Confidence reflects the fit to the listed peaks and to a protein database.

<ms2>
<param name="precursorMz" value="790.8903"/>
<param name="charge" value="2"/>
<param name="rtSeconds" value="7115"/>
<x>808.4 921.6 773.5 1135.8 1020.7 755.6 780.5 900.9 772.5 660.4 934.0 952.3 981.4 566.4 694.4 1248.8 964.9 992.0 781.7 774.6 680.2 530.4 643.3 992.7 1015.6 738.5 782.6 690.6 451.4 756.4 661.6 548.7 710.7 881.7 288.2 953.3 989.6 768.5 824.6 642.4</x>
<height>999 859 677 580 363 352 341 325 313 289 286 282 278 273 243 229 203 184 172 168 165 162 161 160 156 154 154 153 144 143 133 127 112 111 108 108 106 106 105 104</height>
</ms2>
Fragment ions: 288.2 y2+ +IR | 451.4 y3+ +Y | 566.4 y4+ +D | 694.4 y5+ +Q | 808.4 y6+ +N | 921.6 y7+ +L | 1020.7 y8+ +V | 1135.8 y9+ +D | 1248.8 y10+ +L | 690.6 y11++ +M | 660.4 b6+ | 773.5 b7+ +L | 1015.6 b9+ +NQ | 738.5 y12-H2O++ | 642.4 b6-H2O+ | 643.3 b6-NH3+ | 774.6 b7+ isotope
Ranked matches:
1. SNMLDVLNQDYIR (prob. 99%)
Mods: none
Molecular formula: C67H109N19O23S
Calculated monoisotopic mass: 1579.7664 Da
Share of listed intensity explained: 56%
Cleavages seen: 10 of 12
Protein match: Oligopeptide transport system permease protein AppB (appB, P42062)
Organism: Bacillus subtilis
Stretches of unproven order: S1-N2, I12-R13

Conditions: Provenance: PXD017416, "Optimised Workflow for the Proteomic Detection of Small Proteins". Sample from Bacillus subtilis subsp. subtilis str. 168. Sample details: strain: 168 trp+; material: cells; extract: trypsin digest; method: LTQ Orbitrap Elite, CID. Digestion was done with trypsin. Fragmentation type: CID. MS2 resolution: low (0.5 m/z tolerance).